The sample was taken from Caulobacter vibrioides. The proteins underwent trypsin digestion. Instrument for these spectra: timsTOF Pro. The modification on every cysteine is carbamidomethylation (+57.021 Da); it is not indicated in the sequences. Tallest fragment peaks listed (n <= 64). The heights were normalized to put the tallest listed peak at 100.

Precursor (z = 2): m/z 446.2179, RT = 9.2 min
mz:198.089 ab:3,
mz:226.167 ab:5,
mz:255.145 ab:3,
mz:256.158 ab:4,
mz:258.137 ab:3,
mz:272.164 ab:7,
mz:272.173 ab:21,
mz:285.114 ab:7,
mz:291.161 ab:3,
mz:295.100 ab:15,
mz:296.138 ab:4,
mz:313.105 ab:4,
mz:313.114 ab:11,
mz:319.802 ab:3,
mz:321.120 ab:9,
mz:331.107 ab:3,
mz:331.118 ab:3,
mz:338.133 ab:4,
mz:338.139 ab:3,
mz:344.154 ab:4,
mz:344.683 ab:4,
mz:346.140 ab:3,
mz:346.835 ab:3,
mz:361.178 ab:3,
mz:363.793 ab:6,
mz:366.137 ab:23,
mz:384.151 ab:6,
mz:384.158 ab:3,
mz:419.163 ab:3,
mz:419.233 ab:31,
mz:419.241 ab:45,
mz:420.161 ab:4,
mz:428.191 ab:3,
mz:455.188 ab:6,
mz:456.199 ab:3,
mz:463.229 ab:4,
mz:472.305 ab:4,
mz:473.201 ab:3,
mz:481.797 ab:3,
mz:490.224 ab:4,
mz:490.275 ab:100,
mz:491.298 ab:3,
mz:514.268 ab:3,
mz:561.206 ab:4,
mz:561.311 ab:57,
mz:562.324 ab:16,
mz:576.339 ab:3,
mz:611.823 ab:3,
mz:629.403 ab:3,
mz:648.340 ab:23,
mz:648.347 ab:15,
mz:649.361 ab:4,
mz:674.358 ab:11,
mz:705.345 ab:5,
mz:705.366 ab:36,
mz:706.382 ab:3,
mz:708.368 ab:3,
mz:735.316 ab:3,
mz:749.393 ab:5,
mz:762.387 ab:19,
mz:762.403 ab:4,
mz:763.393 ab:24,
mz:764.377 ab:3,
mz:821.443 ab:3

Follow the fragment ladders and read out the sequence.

The precursor is at m/z 446.2179, its charge is 2+, and its neutral mass is 890.421 Da.

For the y series, read from the C-terminus and start from water plus a proton (19.018):
y2 272.173: +253.155 = a gap (could be P + R, in either order)
y3 419.241: +147.068 = F
y4 490.275: +71.034 = A
y5 561.311: +71.036 = A
y6 648.347: +87.036 = S
y7 705.366: +57.019 = G
y8 762.387: +57.021 = G
From the last y ion to the whole peptide (MH+): 129.04 = E

From these steps alone: EGGSAAF[gap 253.155].

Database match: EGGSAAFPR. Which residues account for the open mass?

253.155 = PR (calculated 253.154)
Whole peptide: calculated 890.425 Da, measured 890.421.

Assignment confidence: secure
Assignments: y2-NH3 255.145 | y2 272.173 | b4-H2O 313.114 | b5-H2O 384.151 | y3 419.241 | b6-H2O 455.188 | b6 473.201 | y4 490.275 | y5 561.311 | y6 648.347 | y7 705.366 | y8 762.387